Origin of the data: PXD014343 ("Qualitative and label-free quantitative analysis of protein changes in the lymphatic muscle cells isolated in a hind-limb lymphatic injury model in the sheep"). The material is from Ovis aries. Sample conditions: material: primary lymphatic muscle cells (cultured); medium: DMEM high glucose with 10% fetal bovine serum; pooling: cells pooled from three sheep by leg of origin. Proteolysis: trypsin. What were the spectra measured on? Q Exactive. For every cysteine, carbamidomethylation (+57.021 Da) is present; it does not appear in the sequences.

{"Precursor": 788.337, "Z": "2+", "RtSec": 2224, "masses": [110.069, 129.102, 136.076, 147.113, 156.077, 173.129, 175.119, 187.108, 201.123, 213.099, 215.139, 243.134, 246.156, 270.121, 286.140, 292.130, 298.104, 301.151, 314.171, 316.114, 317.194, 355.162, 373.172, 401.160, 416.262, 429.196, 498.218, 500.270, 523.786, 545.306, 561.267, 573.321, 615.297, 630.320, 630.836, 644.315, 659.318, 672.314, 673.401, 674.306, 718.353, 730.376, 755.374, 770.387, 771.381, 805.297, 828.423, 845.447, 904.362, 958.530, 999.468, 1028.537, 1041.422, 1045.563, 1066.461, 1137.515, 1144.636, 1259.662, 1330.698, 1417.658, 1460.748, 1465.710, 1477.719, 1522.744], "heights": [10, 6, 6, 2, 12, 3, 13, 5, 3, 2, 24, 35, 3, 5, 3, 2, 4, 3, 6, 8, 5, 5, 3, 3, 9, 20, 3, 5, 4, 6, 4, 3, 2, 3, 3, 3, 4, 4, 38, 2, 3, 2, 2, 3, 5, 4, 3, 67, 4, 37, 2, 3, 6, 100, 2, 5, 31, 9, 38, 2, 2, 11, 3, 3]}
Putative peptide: SGVYQHVSGEMMGGH - likely
Precursor neutral mass: 1574.659 Da
What each peak is:
  110.069 imm H
  136.076 imm Y
  156.077 y1
  213.099 y2
  270.121 y3
  401.160 y4
  644.315 a6
  672.314 b6
  771.381 b7
  805.297 y8
  904.362 y9
  1041.422 y10